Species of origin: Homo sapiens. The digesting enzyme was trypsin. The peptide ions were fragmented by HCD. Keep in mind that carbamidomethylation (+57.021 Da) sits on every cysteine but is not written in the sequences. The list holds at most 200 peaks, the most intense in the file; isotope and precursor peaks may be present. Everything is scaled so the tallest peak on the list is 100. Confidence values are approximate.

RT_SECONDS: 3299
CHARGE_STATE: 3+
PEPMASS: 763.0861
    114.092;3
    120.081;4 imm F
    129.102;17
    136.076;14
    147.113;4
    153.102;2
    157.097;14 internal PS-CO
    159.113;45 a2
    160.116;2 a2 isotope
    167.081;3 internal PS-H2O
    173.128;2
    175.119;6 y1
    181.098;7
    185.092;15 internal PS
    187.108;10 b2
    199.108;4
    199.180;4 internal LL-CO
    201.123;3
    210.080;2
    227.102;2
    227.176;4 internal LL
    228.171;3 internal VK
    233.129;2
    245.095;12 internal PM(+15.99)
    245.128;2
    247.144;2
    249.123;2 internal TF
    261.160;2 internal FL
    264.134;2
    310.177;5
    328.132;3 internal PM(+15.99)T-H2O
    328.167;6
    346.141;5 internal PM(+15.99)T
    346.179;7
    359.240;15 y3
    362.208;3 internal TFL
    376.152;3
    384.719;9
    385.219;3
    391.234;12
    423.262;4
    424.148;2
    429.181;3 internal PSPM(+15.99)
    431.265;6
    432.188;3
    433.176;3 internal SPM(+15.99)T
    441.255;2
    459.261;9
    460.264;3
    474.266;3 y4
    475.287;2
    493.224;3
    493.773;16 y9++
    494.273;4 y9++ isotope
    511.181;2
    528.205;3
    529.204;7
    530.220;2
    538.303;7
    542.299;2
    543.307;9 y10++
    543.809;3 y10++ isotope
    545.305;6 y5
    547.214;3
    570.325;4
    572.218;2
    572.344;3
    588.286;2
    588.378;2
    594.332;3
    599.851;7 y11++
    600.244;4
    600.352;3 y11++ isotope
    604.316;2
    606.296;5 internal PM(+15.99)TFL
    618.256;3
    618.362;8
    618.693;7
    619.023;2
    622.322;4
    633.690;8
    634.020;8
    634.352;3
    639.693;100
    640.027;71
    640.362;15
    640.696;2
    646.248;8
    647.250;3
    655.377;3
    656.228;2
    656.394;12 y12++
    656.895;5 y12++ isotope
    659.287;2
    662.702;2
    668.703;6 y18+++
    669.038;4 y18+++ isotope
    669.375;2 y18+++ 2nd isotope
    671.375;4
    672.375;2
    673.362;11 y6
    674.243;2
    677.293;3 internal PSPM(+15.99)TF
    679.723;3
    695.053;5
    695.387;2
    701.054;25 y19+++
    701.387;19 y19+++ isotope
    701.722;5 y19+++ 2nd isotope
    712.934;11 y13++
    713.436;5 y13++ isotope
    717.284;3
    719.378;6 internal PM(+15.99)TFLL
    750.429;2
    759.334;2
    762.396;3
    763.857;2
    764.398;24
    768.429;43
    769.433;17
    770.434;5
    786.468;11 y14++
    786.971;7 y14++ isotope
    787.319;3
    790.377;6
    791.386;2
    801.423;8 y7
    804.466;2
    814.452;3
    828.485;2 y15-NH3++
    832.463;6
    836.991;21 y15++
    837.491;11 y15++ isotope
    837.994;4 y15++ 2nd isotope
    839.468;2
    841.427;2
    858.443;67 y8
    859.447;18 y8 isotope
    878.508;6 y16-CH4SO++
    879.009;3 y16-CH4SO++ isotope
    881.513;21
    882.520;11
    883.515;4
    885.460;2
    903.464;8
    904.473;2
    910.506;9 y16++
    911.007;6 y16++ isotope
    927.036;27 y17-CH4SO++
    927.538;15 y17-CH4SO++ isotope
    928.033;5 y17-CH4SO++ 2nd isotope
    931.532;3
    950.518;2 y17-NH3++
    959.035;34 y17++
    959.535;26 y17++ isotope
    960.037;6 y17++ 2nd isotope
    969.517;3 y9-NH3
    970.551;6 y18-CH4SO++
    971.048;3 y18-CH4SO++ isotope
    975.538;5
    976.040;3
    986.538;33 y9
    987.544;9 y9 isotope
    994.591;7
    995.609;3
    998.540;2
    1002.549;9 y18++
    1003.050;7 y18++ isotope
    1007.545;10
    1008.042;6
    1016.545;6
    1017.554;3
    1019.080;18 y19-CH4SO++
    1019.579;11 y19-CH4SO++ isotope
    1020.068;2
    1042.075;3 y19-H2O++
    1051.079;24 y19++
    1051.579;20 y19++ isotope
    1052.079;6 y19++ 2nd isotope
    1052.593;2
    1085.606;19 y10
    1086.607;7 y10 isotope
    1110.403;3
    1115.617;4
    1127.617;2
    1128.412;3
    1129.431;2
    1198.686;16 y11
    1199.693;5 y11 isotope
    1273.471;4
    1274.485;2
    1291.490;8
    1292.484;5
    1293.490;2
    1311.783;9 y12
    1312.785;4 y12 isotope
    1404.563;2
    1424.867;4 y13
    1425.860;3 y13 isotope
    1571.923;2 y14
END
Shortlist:
  SVPSPM(+15.99)TFLLLVKGQQADLAR	high
Chemical formula: C102H171N27O30S
Monoisotopic mass: 2286.2406 Da
Precursor error: -1.8 ppm
Bond coverage: 18 of 20
Protein's organism: Homo sapiens
Residues the ladder does not order: S1-V2, L19-A20